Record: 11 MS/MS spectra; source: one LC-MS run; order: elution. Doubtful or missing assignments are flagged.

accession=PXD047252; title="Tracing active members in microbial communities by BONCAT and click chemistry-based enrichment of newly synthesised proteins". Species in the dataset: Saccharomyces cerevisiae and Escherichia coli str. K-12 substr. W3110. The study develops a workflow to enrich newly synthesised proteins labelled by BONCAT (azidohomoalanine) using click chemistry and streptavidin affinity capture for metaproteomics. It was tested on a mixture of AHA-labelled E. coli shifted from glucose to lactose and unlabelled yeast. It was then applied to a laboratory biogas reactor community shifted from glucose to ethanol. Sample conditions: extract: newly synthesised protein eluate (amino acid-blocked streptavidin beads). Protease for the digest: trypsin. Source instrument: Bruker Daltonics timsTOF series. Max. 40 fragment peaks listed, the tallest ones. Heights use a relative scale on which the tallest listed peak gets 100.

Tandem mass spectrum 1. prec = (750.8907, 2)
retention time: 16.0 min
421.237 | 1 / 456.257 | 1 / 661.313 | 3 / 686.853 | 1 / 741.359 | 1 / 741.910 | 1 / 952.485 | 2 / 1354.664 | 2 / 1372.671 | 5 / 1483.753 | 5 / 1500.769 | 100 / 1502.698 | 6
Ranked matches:
1. ARLDRLDEPSSNK - 90%
Modifications: none
Formula: C61H105N21O23
Order not fixed by the main ion series: A1-D4, R5-D7, E8-N12
Peak identities: {"456.257": "b_4+", "661.313": "y_6+", "952.485": "b_8-NH3+", "1354.664": "b_12+", "1500.769": "parent+"}

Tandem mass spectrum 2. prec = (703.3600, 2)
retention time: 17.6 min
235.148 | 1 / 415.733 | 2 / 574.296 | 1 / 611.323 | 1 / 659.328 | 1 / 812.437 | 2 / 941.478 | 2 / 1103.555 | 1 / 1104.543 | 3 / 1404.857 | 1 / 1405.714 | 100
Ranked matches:
1. ANVYEVRAEAQR - 60%
2. none of these - 40%
Peak identities: {"574.296": "y_5+", "659.328": "y_11-NH3++", "812.437": "y_7-NH3+", "941.478": "y_8-NH3+", "1103.555": "b_10+", "1104.543": "y_9-NH3+", "1405.714": "parent+"}

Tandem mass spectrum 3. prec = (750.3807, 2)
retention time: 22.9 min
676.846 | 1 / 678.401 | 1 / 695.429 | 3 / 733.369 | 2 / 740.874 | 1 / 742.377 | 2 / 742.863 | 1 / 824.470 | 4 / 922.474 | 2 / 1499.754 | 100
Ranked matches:
1. FNAEVDEPRPGLR - 90%
Modifications: none
Formula: C65H102N20O21
Order not fixed by the main ion series: N2-D6, P8-R13
Peak identities: {"676.846": "y_12++", "678.401": "y_6-NH3+", "695.429": "y_6+", "824.470": "y_7+", "922.474": "y_8-NH3+", "1499.754": "parent+"}

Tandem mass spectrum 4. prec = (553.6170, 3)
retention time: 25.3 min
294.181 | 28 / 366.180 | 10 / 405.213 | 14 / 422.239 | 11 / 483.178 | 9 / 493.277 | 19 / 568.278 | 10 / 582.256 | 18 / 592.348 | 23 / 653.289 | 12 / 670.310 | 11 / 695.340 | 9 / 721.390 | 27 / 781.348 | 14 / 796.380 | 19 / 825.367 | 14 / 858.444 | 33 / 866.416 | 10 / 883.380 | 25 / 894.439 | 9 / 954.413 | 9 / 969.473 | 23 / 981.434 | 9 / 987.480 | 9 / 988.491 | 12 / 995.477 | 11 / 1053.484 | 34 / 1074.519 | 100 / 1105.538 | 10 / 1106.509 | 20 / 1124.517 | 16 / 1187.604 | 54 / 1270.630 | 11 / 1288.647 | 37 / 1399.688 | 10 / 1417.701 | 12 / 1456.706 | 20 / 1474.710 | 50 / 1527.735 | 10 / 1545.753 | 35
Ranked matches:
1. LAGETLSEHEVAQFK - 99%
Modifications: none
Formula: C73H115N19O25
Order not fixed by the main ion series: F14-K15
Peak identities: {"294.181": "y_2+", "366.180": "internal-HEV", "405.213": "y_3-NH3+", "422.239": "y_3+", "493.277": "y_4+", "592.348": "y_5+", "721.390": "y_6+", "858.444": "y_7+", "969.473": "y_8-H2O+", "987.480": "y_8+", "1074.519": "y_9+", "1187.604": "y_10+", "1270.630": "y_11-H2O+", "1288.647": "y_11+", "1399.688": "y_12-H2O+", "1417.701": "y_12+", "1456.706": "y_13-H2O+", "1474.710": "y_13+", "1527.735": "y_14-H2O+", "1545.753": "y_14+"}

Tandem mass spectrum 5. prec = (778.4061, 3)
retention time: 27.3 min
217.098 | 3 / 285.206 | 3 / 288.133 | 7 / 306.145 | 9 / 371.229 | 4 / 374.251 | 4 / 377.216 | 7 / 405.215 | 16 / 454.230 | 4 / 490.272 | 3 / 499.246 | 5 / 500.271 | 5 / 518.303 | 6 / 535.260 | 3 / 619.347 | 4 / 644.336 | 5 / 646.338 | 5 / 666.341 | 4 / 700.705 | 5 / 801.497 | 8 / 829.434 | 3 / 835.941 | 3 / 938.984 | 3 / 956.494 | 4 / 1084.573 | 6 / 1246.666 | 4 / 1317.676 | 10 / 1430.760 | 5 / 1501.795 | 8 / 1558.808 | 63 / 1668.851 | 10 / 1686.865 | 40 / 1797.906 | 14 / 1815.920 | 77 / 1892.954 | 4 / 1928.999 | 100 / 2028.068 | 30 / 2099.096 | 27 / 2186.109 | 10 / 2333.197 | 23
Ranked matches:
1. FSAVLEQGAIAAGSDDKAIDKAR - 99%
Modifications: none
Formula: C100H165N29O35
Order not fixed by the main ion series: A11-D16, K17-D20, K21-R23
Peak identities: {"217.098": "b_2-H2O+", "288.133": "b_3-H2O+", "306.145": "b_3+", "371.229": "internal-SAVL", "374.251": "y_3+", "377.216": "a_4+", "405.215": "b_4+", "518.303": "b_5+", "801.497": "y_7+", "956.494": "y_19-NH3++", "1084.573": "y_22-H2O++", "1317.676": "y_13+", "1430.760": "y_14+", "1501.795": "y_15+", "1558.808": "y_16+", "1668.851": "y_17-H2O+", "1686.865": "y_17+", "1797.906": "y_18-H2O+", "1815.920": "y_18+", "1928.999": "y_19+", "2028.068": "y_20+", "2099.096": "y_21+", "2186.109": "y_22+", "2333.197": "parent+"}

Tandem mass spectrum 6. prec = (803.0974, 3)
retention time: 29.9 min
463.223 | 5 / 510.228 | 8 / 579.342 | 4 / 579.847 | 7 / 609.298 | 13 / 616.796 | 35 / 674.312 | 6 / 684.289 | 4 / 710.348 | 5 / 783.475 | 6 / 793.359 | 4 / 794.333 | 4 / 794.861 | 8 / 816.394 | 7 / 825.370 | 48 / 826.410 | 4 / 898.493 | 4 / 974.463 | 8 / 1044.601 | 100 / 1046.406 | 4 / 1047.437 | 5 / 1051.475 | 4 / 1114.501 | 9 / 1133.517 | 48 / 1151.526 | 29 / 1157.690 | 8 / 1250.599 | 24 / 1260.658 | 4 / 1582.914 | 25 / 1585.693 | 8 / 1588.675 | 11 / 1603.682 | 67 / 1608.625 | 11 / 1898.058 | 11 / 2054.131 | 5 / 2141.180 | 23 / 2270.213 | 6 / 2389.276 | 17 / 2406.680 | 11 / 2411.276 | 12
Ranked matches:
1. HESGVVTDPQTVLPTTTLREVK - 90%
Modifications: none
Formula: C104H175N29O36
Order not fixed by the main ion series: G4-V5, P9-T11, P14-K22
Peak identities: {"510.228": "b_5+", "579.342": "y_10++", "609.298": "b_6+", "616.796": "b_12-H2O++", "710.348": "b_7+", "825.370": "b_8+", "1044.601": "y_9+", "1133.517": "b_11-H2O+", "1151.526": "b_11+", "1157.690": "y_10+", "1250.599": "b_12+", "1582.914": "y_14+", "1898.058": "y_17+", "2054.131": "y_19+", "2141.180": "y_20+", "2270.213": "y_21+"}

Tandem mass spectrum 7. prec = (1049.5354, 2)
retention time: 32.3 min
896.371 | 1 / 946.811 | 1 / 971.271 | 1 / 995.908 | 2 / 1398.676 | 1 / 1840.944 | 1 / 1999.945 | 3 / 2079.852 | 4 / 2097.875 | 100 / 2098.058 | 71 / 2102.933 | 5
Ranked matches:
1. AADNKSLGQFNLDGINPAPR - 60%
2. none of these - 40%
Peak identities: {"1840.944": "y_17+", "2098.058": "parent+"}

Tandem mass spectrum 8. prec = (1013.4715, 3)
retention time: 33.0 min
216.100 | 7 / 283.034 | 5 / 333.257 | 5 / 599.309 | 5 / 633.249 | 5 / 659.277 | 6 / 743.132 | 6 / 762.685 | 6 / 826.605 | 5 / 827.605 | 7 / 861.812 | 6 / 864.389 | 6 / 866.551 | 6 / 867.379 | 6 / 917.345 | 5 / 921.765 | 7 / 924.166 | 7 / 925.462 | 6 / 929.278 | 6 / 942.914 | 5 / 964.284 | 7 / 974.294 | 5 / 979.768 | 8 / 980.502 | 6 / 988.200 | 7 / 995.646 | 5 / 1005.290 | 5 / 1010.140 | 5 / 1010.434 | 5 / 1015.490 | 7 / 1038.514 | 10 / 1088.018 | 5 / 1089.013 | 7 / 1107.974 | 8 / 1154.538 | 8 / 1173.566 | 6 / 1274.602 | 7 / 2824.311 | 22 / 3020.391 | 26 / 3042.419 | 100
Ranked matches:
1. NTFETTPDHVLSAYKDNAAVMEGSEVGR - 60%
2. none of these - 40%
Peak identities: {"216.100": "b_2+", "864.389": "y_8+", "1088.018": "b_20++"}

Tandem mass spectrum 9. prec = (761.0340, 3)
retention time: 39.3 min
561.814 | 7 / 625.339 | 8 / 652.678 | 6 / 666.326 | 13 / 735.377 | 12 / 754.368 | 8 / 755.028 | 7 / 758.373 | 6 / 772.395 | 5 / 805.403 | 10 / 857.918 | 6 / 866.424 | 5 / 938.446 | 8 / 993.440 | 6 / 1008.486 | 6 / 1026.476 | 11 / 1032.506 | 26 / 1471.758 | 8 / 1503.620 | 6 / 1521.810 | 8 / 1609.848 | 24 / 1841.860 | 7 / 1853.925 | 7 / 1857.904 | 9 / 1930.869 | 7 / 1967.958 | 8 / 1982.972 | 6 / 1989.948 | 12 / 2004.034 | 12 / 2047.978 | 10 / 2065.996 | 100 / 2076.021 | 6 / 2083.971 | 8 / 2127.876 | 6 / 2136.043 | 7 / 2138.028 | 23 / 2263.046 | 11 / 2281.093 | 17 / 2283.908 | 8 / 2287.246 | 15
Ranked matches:
1. SGAPDDESTELGPLSSLAHLER - 60%
2. none of these - 40%
Peak identities: {"561.814": "y_10++", "625.339": "y_5+", "755.028": "parent-H2O+++", "1609.848": "y_15+", "1853.925": "y_17+", "2047.978": "y_19-H2O+", "2065.996": "y_19+", "2281.093": "parent+"}

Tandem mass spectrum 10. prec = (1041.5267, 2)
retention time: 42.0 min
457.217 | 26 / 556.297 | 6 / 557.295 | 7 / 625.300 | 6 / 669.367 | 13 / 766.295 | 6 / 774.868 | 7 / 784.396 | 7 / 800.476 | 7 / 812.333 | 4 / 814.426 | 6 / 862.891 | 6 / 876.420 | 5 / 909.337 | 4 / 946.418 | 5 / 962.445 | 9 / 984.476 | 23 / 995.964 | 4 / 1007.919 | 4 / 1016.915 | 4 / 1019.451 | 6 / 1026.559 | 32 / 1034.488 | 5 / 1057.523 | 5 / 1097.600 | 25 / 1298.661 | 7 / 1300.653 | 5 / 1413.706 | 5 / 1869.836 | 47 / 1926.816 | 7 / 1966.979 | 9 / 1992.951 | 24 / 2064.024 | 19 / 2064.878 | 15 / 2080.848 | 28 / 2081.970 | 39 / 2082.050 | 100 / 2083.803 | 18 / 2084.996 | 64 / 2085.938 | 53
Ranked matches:
1. GNWVVIDGGSAPENDIVAIR - 90%
Modifications: none
Formula: C91H144N26O30
Order not fixed by the main ion series: G1-V4, G8-S10, P12-E13, N14-R20
Peak identities: {"457.217": "b_4+", "556.297": "b_5+", "669.367": "b_6+", "784.396": "b_7+", "800.476": "y_7+", "1026.559": "y_9+", "1097.600": "y_10+", "1298.661": "y_13+", "1413.706": "y_14+"}

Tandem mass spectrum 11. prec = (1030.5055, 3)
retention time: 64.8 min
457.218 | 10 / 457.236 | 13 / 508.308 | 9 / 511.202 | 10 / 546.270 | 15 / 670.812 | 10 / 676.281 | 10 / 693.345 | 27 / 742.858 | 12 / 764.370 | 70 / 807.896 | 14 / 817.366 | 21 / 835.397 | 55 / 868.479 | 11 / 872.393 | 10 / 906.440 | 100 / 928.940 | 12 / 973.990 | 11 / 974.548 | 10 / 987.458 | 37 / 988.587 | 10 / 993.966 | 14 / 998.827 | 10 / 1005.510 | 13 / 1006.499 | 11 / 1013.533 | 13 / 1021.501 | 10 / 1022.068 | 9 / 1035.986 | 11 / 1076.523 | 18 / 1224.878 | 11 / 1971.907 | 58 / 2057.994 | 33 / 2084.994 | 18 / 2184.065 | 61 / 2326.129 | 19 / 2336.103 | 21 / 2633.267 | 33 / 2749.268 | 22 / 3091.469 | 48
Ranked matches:
1. VEIDPSLLEDDKEMLEDLVAAAFNDAAR - 90%
Modifications: none
Formula: C133H213N33O49S
Order not fixed by the main ion series: V1-D4, P5-L7, L8-M14, L15-E16, A22-F23, N24-R28
Peak identities: {"457.236": "b_4+", "546.270": "y_5+", "764.370": "y_7+", "807.896": "b_14++", "835.397": "y_8+", "906.440": "y_9+", "928.940": "b_16++", "1005.510": "y_10+", "1971.907": "b_17+", "2084.994": "b_18+", "2184.065": "b_19+", "2326.129": "b_21+", "2336.103": "y_21+", "2633.267": "y_24+"}